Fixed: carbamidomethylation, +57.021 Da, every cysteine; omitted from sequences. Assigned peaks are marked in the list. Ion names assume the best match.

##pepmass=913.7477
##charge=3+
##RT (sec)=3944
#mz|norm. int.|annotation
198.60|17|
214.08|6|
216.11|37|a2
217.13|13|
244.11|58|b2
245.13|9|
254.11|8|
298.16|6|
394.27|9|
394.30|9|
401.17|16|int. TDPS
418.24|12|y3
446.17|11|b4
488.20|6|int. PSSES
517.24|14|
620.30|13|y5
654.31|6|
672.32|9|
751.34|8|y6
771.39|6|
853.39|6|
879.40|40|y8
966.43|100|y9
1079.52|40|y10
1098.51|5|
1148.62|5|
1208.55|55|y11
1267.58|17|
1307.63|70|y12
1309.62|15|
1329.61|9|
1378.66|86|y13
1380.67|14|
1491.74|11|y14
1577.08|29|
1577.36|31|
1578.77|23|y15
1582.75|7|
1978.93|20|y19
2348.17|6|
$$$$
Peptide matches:
1) GWSDVTDPSSESLAVEISGAMSDKDR, very likely
Chemical formula: C113H179N31O46S
Error: -4.7 ppm
Bond coverage: 14 of 25
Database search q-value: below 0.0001
Protein: Sorting nexin (A0A5K4E8I5)
Residues: 33-58
Organism: Schistosoma mansoni
Precursor neutral mass: 2738.221 Da
Order not fixed by the main ion series: G1-W2, S3-D4, V5-D7, P8-E11, G19-A20, S22-D23, K24-R26

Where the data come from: The sample originates from Schistosoma mansoni. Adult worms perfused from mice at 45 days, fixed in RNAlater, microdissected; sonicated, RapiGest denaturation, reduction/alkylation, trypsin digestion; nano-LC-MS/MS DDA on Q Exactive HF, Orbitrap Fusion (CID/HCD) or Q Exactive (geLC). Sample conditions: material: esophageal fragment; time: adult, 45 days after mouse infection. The proteins underwent trypsin digestion.